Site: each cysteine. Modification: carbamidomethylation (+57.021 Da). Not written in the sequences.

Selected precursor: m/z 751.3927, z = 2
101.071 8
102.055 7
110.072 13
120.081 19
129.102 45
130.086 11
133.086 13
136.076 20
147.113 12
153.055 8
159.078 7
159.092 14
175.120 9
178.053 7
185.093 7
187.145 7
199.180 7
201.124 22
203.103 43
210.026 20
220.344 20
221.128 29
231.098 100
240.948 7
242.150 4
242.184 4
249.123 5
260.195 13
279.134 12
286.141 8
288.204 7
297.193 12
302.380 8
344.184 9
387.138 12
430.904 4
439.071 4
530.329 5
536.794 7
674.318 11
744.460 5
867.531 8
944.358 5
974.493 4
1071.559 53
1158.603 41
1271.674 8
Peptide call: TEISPDDTILELR
Probability: 0.99
Modifications: none
Error: +2.5 ppm
Bonds covered: 7 of 12
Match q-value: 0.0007
Identified fragments:
  102.055 immonium E
  175.120 y1
  203.103 a2
  231.098 b2
  288.204 y2
  344.184 b3
  530.329 y4
  744.460 y6
  1071.559 y9
  1158.603 y10
  1271.674 y11

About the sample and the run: Cleaved with trypsin. The data come from Orbitrap Fusion. Processing: isotope clusters collapsed and converted to charge 1; other peaks left as measured.